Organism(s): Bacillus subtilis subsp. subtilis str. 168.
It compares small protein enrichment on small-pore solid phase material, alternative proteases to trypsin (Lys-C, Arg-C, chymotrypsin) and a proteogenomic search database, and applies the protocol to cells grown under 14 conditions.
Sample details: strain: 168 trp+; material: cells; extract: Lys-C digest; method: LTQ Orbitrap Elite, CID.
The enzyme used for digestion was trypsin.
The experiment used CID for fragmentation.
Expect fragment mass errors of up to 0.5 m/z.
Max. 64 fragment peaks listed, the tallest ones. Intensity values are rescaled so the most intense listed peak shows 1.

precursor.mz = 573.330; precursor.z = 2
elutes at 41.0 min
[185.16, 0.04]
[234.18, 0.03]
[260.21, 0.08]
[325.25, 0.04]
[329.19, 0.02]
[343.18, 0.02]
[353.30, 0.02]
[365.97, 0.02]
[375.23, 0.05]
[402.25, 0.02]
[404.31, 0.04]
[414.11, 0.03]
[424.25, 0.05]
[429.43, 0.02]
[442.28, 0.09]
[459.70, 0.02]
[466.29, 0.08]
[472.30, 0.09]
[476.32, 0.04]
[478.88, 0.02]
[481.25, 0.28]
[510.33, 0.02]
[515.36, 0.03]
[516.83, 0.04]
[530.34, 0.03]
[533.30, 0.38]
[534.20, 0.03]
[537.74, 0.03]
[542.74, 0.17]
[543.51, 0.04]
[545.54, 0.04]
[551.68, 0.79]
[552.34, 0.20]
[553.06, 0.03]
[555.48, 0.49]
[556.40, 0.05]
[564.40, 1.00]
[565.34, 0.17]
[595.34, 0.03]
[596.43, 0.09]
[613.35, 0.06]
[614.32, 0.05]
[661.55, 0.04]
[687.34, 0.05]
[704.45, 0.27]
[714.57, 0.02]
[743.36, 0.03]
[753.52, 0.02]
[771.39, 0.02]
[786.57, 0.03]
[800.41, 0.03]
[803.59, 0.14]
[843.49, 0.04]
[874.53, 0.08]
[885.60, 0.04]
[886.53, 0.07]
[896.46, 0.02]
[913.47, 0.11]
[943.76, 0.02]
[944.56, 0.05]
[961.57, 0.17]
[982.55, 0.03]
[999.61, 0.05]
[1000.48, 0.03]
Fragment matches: y2 260.21 | y3 375.23 | y4 476.32 | y5 533.30 | y6 704.45 | y7 803.59 | y7++ 402.25 | y8 874.53 | y9 961.57 | y9++ 481.25 | y10++ 516.83 | b2 185.16 | b4 343.18 | b5 442.28 | b6 613.35 | b8 771.39 | b9 886.53 | b10 999.61 | y5-H2O 515.36 | y6-NH3 687.34 | y9-NH3 944.56 | y9-H2O++ 472.30 | b4-H2O 325.25 | b5-H2O 424.25 | b6-H2O 595.34 | b6-NH3 596.43 | b8-H2O 753.52 | b10-NH3 982.55 | prec-H2O++ 564.40 | y5 M+1 534.20 | b10 M+1 1000.48
Candidates:
- LASAVK[+43.0058]GTDLK (90%)
Modified residues: carbamylation on K6
Elemental formula: C49H88N14O17
Theoretical neutral mass: 1144.6452 Da
Intensity explained: 55%
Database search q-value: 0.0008
Source protein: Triosephosphate isomerase (tpiA, P27876)
Protein's organism: Bacillus subtilis
Precursor neutral mass: 1144.645 Da